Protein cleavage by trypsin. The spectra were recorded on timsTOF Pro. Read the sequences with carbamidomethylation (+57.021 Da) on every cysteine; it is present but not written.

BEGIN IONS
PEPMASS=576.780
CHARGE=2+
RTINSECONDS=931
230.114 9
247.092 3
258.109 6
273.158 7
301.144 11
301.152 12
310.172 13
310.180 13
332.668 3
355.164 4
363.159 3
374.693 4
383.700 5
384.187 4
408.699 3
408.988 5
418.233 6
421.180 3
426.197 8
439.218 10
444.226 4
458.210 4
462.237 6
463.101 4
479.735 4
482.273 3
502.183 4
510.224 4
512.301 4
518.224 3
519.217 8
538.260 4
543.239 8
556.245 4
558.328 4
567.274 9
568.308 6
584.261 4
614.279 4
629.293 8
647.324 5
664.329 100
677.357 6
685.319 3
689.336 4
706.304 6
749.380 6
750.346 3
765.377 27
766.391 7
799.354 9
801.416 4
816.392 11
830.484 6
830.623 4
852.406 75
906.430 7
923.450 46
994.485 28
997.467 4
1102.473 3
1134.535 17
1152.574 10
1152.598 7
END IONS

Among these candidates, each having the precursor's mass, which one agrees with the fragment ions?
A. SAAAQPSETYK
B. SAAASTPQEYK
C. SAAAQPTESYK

Option B.

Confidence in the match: 99%
What each peak is: y2 at 310.180, y3 at 439.218, y4 at 567.274, y5 at 664.329, y5++ at 332.668, y6 at 765.377, y7 at 852.406, y8 at 923.450, y9 at 994.485, b3 at 230.114, b4 at 301.152, y8-NH3 at 906.430, a4 at 273.158, int. QE at 258.109, int. PQE at 355.164, int. PQEY at 518.224